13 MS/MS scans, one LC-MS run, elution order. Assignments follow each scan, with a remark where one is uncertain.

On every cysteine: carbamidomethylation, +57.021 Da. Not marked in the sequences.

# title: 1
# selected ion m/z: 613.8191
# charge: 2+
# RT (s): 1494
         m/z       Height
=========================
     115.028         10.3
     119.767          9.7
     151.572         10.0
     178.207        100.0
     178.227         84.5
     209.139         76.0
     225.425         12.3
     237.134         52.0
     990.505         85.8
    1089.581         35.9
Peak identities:
y7 990.51
y8 1089.58
b2 237.13
a2 209.14
Top candidate: HVIECAK(+114.04)QK (0.60); or HVIECAKQK(+114.04) (0.30)
The fragments leave the site open.
Protein: DNA mismatch repair protein Msh2 (MSH2, P43246)
Location: 839-847

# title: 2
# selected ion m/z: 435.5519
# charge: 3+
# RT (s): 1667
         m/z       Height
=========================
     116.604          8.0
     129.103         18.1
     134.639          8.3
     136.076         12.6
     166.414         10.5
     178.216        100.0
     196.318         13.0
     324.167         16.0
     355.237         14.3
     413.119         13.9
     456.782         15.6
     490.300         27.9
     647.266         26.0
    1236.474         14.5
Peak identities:
y3 490.30
b3 324.17
b5 647.27
y1-18 129.10
imm. Y 136.08
Top candidate: SVHYCPATK(+114.04)K (0.90)
Cleavages seen: 3 of 9
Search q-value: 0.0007
Protein: DNA replication licensing factor MCM3 (MCM3, P25205)
Location: 144-153
Order taken from the database: S1-H3, Y4-C5, P6-A7, T8-K10

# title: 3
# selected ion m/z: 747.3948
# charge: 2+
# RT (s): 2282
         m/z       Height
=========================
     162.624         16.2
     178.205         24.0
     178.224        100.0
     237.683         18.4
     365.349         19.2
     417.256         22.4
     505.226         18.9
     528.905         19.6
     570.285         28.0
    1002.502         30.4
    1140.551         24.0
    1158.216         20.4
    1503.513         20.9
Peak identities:
y2 417.26
y8 1002.50
y9(2+) 570.29
Top candidate: LLQHGINADDK(+114.04)R (0.90)
Cleavages seen: 3 of 11
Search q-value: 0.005
Protein: Importin-9 (IPO9, Q96P70)
Location: 866-877
Order taken from the database: L1-Q3, G5-D10, K11-R12

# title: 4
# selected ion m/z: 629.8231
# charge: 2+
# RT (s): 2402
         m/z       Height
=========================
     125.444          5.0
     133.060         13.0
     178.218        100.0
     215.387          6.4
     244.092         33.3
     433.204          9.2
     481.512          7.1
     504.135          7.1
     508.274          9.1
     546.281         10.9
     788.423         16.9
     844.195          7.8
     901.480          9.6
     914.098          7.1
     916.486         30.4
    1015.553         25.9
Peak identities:
y3 433.20
y4 546.28
y5 788.42
y6 916.49
y7 1015.55
y7(2+) 508.27
b2 244.09
Top candidate: DQVQK(+114.04)LEER (0.99)
Cleavages seen: 5 of 8
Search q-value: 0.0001
Protein: Centrosome-associated protein CEP250 (CEP250, Q9BV73)
Location: 1264-1272
Order taken from the database: D1-Q2, E7-R9

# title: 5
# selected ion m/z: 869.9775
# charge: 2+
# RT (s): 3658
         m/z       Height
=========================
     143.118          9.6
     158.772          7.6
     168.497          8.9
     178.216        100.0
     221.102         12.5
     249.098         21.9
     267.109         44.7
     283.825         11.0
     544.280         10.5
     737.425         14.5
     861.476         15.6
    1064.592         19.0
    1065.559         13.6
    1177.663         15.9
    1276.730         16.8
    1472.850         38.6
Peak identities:
y9 1177.66
y10 1276.73
y12 1472.85
b2 267.11
b2-18 249.10
precursor-17(2+) 861.48
Top candidate: EHPVVISK(+114.04)FIQEAK (0.75); or EHPVVISKFIQEAK(+114.04) (0.15)
The fragments leave the site open.
Protein: Multifunctional protein CAD (CAD, P27708)
Location: 1120-1133

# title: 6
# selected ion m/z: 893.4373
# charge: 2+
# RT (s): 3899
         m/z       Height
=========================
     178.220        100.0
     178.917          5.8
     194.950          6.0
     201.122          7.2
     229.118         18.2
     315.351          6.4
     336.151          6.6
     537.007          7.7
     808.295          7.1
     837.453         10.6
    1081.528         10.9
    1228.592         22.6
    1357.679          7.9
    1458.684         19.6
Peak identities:
y6 837.45
y8 1081.53
y9 1228.59
y11 1458.68
b2 229.12
a2 201.12
Top candidate: VEVTEFEDIK(+114.04)SGYR (0.90)
Cleavages seen: 5 of 13
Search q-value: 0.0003
Order taken from the database: V1-E2, T4-E5, E7-D8, I9-R14

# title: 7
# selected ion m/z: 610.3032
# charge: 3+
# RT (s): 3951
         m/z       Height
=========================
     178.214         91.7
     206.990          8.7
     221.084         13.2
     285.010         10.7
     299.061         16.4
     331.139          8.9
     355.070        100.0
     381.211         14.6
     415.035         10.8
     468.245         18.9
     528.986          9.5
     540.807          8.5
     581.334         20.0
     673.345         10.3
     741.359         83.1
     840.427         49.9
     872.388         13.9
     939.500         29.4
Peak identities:
y3 381.21
y4 468.25
y5 581.33
y6 741.36
y7 840.43
y8 939.50
b7-18 872.39
Top candidate: ESLK(+114.04)SACVVCLSSFK (0.90)
Cleavages seen: 6 of 14
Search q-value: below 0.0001
Protein: Mitochondrial ubiquitin ligase activator of NFKB 1 (MUL1, Q969V5)
Location: 296-310
Order taken from the database: E1-C7, S13-K15

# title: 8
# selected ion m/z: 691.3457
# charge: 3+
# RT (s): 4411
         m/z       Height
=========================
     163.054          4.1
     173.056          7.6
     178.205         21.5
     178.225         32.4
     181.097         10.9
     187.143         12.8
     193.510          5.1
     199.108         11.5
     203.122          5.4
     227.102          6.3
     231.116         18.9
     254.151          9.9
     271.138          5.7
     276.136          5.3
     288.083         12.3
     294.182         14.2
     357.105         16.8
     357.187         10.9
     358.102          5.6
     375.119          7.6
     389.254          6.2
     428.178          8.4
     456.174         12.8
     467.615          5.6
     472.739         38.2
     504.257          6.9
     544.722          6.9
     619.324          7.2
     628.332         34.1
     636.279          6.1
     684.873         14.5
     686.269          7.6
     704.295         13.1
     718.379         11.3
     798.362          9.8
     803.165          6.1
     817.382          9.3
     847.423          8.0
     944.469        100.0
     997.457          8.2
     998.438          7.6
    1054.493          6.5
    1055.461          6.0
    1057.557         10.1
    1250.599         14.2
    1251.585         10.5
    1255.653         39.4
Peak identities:
y2 389.25
y5 718.38
y6 847.42
y7 944.47
y7(2+) 472.74
y8 1057.56
y10 1255.65
y10(2+) 628.33
y11(2+) 684.87
b2 173.06
b3 288.08
b4 375.12
b7 704.30
b8 817.38
y10-18(2+) 619.32
b4-18 357.11
b5-18 456.17
b10-18 997.46
PT-18 internal 181.10
PT internal 199.11
VM-28 internal 203.12
PE internal 227.10
VM internal 231.12
PEEEAK(+114.04) internal 798.36
Top candidate: DGDSVMVLPTIPEEEAK(+114.04)K (0.95)
Cleavages seen: 10 of 17
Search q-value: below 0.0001
Protein: Peroxiredoxin-6 (PRDX6, P30041)
Location: 183-200
Order taken from the database: D1-G2, V5-V7, P9-T10, E14-A16, K17-K18

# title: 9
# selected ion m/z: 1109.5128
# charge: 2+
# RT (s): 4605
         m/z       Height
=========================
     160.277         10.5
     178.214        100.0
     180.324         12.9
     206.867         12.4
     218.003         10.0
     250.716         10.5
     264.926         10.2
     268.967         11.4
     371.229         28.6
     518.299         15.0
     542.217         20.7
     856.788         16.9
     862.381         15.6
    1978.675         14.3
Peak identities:
y4 371.23
y5 518.30
b8 862.38
Top candidate: TDK(+114.04)SSASAPDVDDPEAFPALA (0.60)

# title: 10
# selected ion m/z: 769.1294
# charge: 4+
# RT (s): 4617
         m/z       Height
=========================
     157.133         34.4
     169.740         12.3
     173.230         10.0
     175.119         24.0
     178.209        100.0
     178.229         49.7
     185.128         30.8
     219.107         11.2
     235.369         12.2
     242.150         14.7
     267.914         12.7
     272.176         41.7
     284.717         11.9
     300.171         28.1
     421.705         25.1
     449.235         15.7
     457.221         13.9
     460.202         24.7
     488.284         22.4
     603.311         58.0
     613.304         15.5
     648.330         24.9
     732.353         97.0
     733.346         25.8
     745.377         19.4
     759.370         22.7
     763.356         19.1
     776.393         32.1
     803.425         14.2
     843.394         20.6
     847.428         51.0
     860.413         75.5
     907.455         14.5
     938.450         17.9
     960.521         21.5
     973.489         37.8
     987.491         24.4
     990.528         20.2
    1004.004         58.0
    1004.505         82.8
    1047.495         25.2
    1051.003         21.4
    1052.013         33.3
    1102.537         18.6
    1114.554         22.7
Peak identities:
y1 175.12
y4 488.28
y5 603.31
y6 732.35
y7 860.41
y8 973.49
y9 1102.54
b2 300.17
b3 460.20
b17(2+) 1051.00
y7-17 843.39
y7-18(2+) 421.71
a2 272.18
Top candidate: WLCPSTKPGEK(+114.04)PSELFELQEDEALR (0.50); or WLCPSTK(+114.04)PGEKPSELFELQEDEALR (0.40)
The fragments leave the site open.
Protein: Kinetochore-associated protein 1 (KNTC1, P50748)
Location: 1823-1847

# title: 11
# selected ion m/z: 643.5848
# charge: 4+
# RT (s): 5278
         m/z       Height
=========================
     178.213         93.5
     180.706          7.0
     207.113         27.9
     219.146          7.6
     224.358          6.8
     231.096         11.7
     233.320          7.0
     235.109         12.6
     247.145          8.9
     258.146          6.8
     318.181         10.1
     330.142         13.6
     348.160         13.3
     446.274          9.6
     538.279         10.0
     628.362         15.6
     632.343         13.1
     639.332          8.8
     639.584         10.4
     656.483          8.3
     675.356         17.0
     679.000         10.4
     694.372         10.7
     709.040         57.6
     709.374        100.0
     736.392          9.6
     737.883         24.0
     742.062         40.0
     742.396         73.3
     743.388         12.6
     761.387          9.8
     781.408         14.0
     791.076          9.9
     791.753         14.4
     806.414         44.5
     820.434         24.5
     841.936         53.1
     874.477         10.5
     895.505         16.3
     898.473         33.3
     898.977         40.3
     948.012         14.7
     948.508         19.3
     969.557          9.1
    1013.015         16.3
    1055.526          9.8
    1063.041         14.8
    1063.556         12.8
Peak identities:
y4 446.27
y11(2+) 694.37
y12(2+) 737.88
y13(2+) 806.41
y14(2+) 841.94
y15(2+) 898.47
y16(2+) 948.01
y16(3+) 632.34
y17(3+) 675.36
y18(2+) 1063.04
y18(3+) 709.04
y19(3+) 742.06
y20(3+) 791.08
b3 348.16
b15(2+) 820.43
b3-18 330.14
precursor-17(4+) 639.33
precursor-17(4+)+i 639.58
y18(3+)+i 709.37
y19(3+)+i 742.40
y15(2+)+i 898.98
y16(2+)+i 948.51
Top candidate: (+42.01)-ASFVTEVLAHSGRLEK(+114.04)EDLGTR (0.99)
Cleavages seen: 12 of 21
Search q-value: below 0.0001
Protein: Centromere/kinetochore protein zw10 homolog (ZW10, O43264)
Location: 2-23
Order taken from the database: A1-S2, G12-E15, K16-D18, L19-R22

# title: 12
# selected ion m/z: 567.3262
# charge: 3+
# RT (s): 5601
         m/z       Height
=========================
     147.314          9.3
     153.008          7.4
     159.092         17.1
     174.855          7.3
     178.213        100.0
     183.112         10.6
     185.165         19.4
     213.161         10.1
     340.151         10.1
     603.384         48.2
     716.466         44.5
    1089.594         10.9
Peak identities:
y4 603.38
y5 716.47
b2 213.16
a2 185.17
imm. W 159.09
Top candidate: VLEEVDWLITK(+114.04)LK (0.80); or VLEEVDWLITKLK(+114.04) (0.10)
The fragments leave the site open.
Protein: Fanconi anemia group I protein (FANCI, Q9NVI1)
Location: 1095-1107

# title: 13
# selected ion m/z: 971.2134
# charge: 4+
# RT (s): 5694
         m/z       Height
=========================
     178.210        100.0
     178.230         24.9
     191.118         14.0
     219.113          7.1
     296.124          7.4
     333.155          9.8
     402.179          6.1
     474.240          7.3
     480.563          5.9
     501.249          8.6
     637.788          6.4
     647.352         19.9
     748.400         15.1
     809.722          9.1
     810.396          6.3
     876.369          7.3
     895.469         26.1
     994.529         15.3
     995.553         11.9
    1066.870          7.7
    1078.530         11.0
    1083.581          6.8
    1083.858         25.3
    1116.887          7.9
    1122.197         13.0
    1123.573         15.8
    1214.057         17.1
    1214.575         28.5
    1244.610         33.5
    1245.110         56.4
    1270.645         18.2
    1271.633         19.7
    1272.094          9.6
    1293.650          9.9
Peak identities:
y5 647.35
y6 748.40
y7 895.47
y8 994.53
y9 1123.57
y10 1270.65
y20(2+) 1244.61
b2 219.11
b3 333.16
b4-18 402.18
b5-18 501.25
a2 191.12
y20(2+)+i 1245.11
Top candidate: AFNSVDPTFDNSVPSKSEAK(+114.04)DNFFEVFTPVFER (0.50); or AFNSVDPTFDNSVPSK(+114.04)SEAKDNFFEVFTPVFER (0.40)
The fragments leave the site open.
Protein: DnaJ homolog subfamily C member 2 (DNAJC2, Q99543)
Location: 156-188

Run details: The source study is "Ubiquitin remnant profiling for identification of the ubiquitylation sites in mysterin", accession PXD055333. The analysed material came from Homo sapiens. The sample: strain: HEK293T; material: cells; genotype: mysterin RING finger mutant (H4014N) overexpression; extract: K-ε-GG ubiquitin remnant peptide enrichment. For digestion, trypsin was used. Instrument = Orbitrap Fusion Lumos; fragmentation = HCD.